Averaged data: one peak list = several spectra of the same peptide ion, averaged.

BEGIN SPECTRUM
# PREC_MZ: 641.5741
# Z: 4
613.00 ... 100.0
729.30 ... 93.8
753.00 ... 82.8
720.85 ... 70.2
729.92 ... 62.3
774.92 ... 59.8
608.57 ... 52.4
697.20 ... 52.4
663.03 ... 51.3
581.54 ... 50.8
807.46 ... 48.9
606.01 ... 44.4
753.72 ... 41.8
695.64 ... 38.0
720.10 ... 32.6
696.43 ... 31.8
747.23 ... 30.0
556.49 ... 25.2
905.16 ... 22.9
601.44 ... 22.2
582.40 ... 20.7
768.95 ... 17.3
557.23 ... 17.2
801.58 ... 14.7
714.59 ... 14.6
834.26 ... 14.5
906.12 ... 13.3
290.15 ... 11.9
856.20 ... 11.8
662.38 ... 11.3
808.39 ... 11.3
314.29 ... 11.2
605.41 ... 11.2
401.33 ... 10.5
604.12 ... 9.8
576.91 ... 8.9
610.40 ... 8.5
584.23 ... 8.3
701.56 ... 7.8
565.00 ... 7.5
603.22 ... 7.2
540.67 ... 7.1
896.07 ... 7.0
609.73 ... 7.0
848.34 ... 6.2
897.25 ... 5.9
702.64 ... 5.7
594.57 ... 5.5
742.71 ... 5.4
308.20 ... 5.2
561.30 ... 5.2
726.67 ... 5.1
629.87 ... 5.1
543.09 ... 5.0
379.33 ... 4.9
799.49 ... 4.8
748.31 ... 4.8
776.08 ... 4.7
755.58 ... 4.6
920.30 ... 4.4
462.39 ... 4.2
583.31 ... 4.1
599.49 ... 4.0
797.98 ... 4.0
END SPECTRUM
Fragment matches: 401.33 is y3 +LLR | 314.29 is y5(2+) +PE | 755.58 is y6 +K | 834.26 is y14(2+) | 556.49 is y14(3+) | 729.30 is y18(3+) | 753.00 is y19(3+) +A | 807.46 is y20(3+) +Y | 308.20 is b3 +GSY | 379.33 is b4 +A | 701.56 is b13(2+) | 774.92 is b14(2+) +F | 848.34 is b15(2+) +F | 905.16 is b16(2+) +L | 610.40 is y5-17 | 290.15 is b3-18 | 561.30 is b6-98 | 920.30 is b17-98(2+) | 856.20 is b16-98(2+) or b9-98
Sequence: GSYAT(+79.97)VHTGGFKDFFLKPELLR (0.40) / GS(+79.97)YATVHTGGFKDFFLKPELLR (0.30) / GSY(+79.97)ATVHTGGFKDFFLKPELLR (0.15) / GSYATVHT(+79.97)GGFKDFFLKPELLR (0.10)
The site of the modification is ambiguous.

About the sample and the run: Sample species: Plasmodium falciparum. Fragmentation mode: CID. Fragment masses are of low resolution, good to about 0.5 m/z.